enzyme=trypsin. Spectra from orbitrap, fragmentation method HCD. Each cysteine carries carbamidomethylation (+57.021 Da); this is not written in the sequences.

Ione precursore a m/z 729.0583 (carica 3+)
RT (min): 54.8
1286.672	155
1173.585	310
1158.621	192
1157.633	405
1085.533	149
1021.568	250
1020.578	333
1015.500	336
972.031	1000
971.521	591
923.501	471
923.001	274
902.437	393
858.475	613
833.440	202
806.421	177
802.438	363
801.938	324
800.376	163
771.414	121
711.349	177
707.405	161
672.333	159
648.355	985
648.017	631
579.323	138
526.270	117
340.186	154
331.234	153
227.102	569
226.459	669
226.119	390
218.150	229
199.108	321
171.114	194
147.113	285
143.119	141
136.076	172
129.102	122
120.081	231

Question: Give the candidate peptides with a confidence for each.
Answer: {"GSVPELFNALHAEITFGALAK": "99%"}

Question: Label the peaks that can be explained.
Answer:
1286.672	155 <n/a>
1173.585	310 <n/a>
1158.621	192 <n/a>
1157.633	405 <y11>
1085.533	149 <n/a>
1021.568	250 <n/a>
1020.578	333 <y10>
1015.500	336 <n/a>
972.031	1000 <y18++ iso1>
971.521	591 <y18++>
923.501	471 <y17++ iso1>
923.001	274 <y17++>
902.437	393 <n/a>
858.475	613 <y16++>
833.440	202 <n/a>
806.421	177 <n/a>
802.438	363 <y15++ iso1>
801.938	324 <y15++>
800.376	163 <n/a>
771.414	121 <n/a>
711.349	177 <n/a>
707.405	161 <y7>
672.333	159 <internal PELFNA>
648.355	985 <y18+++ iso1>
648.017	631 <y18+++>
579.323	138 <y11++>
526.270	117 <n/a>
340.186	154 <internal PEL>
331.234	153 <y3>
227.102	569 <n/a>
226.459	669 <n/a>
226.119	390 <b3-H2O>
218.150	229 <y2>
199.108	321 <n/a>
171.114	194 <n/a>
147.113	285 <y1>
143.119	141 <n/a>
136.076	172 <n/a>
129.102	122 <y1-H2O>
120.081	231 <imm F>